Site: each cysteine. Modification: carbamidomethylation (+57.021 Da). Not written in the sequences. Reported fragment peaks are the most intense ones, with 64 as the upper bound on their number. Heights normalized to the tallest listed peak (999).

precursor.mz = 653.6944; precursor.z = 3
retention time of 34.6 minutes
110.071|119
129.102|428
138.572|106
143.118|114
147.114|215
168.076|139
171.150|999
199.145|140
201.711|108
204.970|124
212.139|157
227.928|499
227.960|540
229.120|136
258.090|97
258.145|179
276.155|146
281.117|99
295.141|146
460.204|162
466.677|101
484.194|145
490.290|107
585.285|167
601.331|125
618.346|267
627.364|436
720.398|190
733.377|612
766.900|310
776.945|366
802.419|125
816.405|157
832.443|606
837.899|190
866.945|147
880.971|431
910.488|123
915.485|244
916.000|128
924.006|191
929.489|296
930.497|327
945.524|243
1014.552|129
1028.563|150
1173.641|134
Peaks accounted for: 147.11 (y1+ +K), 276.16 (y2+ +E), 490.29 (y4+ +TI), 618.35 (y5+ +Q), 733.38 (y6+ +D), 832.44 (y7+ +V), 945.52 (y8+ +L), 1173.64 (y10+ +DL), 880.97 (y15++), 930.50 (y16++ +V), 199.15 (b2+ +VV), 1014.55 (b9+), 129.10 (y1-H2O+), 258.15 (y2-H2O+), 171.15 (a2+), 229.12 (int DL), 460.20 (int DDKT)
Leading candidate: VVDDKTKDLLVDQTIEK - 99%
Modifications: none
Chemical formula: C85H147N21O31
Precursor mass error: +2.1 ppm
Intensity explained: 47%
Backbone bonds with an ion: 10 of 16
Order not shown by the fragments: D3-K7, D8-L9, T14-I15

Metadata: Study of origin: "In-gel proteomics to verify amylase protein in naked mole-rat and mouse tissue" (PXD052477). The study's record names Mus musculus and Heterocephalus glaber. Protein digestion was performed with trypsin. Peptides were fragmented with HCD and the spectra were recorded on Orbitrap Exploris 480.